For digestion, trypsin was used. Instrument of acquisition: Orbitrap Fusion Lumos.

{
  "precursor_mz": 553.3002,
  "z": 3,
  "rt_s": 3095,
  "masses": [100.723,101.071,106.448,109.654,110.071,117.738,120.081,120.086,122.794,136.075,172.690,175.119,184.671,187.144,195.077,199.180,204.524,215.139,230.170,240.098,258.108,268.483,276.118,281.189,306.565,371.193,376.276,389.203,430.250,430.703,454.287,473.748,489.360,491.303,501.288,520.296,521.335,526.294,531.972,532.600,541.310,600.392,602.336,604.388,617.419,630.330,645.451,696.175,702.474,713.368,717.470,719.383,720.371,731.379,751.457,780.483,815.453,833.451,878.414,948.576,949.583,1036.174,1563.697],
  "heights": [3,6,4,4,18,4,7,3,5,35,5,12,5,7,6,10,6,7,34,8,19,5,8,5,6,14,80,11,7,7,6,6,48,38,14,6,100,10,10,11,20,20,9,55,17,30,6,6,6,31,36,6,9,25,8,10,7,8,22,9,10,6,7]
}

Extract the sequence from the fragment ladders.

Precursor at m/z 553.3002 and 3+, hence neutral mass 1656.879 Da.

y series, C-terminal residue first, counted from water plus a proton (19.018):
y1 376.276: +357.258 = K(+229.16)
y2 489.360: +113.084 = L/I
y3 617.419: +128.059 = Q
y4 780.483: +163.064 = Y
From the final y ion to the full peptide (MH+): 877.40 = a gap that this step does not resolve

b series, N-terminal residue first, counted from a proton (1.007):
b2 430.250: +429.243 = a gap, perhaps A + E, after taking off the terminal +229.16
b3 501.288: +71.038 = A
b4 630.330: +129.042 = E
b5 731.379: +101.049 = T
b6 878.414: +147.035 = M(+15.99)

The steps fix (429.243 Da)AETM(ox)YQLK(tmt), where a mass stands for residues that they leave open. L is written for L/I.

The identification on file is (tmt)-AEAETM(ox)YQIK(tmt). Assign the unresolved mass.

429.243 = (tmt)-AE (calculated 429.243)
Total: 1656.880 Da calculated, 1656.879 Da from the precursor.

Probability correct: 99%
Interpreted peaks: y1 = 376.276 | y2 = 489.360 | imm Y = 136.075 | intact tag = 230.170 | b5-18 = 713.368 | b4 = 630.330 | b5 = 731.379 | b6 = 878.414 | y3-17 = 600.392 | y3 = 617.419 | b3 = 501.288 | y4 = 780.483 | parent-64^3 = 531.972 | a4 = 602.336 | b2 = 430.250 | imm Q = 101.071